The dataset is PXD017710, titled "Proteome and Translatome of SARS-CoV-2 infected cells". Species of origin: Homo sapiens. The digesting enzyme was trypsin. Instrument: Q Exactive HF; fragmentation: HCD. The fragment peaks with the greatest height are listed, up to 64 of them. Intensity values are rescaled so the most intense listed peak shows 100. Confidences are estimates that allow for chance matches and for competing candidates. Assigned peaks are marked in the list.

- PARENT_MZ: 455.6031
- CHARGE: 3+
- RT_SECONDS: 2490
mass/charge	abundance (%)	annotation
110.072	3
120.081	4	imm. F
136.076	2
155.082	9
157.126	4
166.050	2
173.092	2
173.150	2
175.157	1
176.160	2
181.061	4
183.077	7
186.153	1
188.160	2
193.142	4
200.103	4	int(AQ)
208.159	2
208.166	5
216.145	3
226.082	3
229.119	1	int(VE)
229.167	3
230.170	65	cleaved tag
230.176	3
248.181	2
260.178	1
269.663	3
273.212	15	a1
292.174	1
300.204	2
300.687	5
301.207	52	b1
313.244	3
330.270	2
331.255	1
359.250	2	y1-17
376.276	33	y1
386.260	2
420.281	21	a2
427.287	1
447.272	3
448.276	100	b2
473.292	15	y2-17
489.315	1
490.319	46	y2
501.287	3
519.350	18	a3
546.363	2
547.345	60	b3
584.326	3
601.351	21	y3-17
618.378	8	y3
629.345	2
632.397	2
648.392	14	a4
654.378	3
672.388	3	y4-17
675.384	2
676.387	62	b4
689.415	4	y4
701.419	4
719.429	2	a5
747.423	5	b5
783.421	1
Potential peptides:
1) (+229.16)-AFVEAQNK(+229.16) | very high, 99%
Mods: a TMT 6/10/11-plex tag on the N-terminus and a TMT 6/10/11-plex tag on K8
Molecular formula: C56[13C]8H103N13[15N]2O17
Precursor error: +0.7 ppm
Cleavages seen: 7 of 7
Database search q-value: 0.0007
From protein: Prolyl endopeptidase (PREP, P48147)